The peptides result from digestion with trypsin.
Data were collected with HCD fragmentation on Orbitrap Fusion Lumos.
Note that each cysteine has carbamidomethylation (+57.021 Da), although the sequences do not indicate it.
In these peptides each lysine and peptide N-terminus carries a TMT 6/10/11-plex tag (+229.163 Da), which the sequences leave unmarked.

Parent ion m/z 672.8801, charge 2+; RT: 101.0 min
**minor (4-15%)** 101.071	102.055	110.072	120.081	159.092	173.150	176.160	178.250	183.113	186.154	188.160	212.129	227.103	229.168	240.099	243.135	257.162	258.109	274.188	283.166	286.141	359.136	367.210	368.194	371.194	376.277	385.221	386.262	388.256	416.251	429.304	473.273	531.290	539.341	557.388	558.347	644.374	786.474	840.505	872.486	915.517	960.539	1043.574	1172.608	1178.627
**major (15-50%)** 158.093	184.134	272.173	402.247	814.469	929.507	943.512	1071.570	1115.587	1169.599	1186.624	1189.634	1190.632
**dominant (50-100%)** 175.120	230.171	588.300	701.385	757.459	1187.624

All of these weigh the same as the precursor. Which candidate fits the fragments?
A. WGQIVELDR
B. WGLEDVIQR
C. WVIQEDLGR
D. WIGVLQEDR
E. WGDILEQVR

The answer is WGDILEQVR, option E.

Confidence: very high, 99%
Annotation: {"588.30": "b_3", "230.17": "intact tag", "757.46": "y_6", "701.39": "b_4", "175.12": "y_1", "814.47": "b_5", "943.51": "b_6", "929.51": "y_8", "402.25": "y_3", "1071.57": "b_7", "158.09": "y_1-NH3", "416.25": "b_1", "388.26": "a_1", "257.16": "y_2-NH3", "915.52": "a_6", "644.37": "y_5", "240.10": "EQ-H2O internal", "286.14": "GDI internal", "872.49": "y_7", "385.22": "y_3-NH3", "786.47": "a_5", "159.09": "imm(W)", "274.19": "y_2", "258.11": "EQ internal", "371.19": "LEQ internal", "102.06": "imm(E)", "1043.57": "a_7", "243.14": "LE internal", "101.07": "imm(Q)", "531.29": "y_4", "473.27": "b_2"}